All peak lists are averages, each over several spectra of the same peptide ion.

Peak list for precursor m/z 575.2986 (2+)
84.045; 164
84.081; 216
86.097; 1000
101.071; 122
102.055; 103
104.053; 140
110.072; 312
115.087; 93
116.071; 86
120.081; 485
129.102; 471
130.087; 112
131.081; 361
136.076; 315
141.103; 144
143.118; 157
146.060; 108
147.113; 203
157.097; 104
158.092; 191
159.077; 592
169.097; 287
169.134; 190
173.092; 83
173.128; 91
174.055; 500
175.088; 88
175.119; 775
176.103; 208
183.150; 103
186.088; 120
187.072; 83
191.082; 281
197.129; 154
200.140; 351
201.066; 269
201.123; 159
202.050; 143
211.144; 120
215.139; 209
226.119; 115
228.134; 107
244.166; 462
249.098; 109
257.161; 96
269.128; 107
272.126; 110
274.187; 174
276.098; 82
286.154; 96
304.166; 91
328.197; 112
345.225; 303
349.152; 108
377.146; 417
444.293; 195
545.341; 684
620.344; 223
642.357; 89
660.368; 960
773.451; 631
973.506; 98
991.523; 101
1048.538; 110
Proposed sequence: TGW(diox)LDTVAVR
Match confidence: 99%
PTMs: dioxidation on W3
Bond coverage: 9 of 9
Source protein: Adenylosuccinate synthetase (purA, P0A7D4)
Location: 308-317
Taxon: Escherichia coli
Residues whose order the peaks leave open: none
Assigned peaks:
86.097	Imm-L/I
131.081	a2
158.092	y1-NH3
159.077	b2
173.128	TV-CO internal
175.119	y1
201.123	TV internal
257.161	y2-NH3
274.187	y2
276.098	GW(diox) internal
328.197	y3-NH3
345.225	y3
349.152	a3
377.146	b3
444.293	y4
545.341	y5
642.357	y6-H2O
660.368	y6
773.451	y7
973.506	y8-H2O
991.523	y8
1048.538	y9

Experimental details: Sampled organism(s): Escherichia coli. Fragmentation = HCD.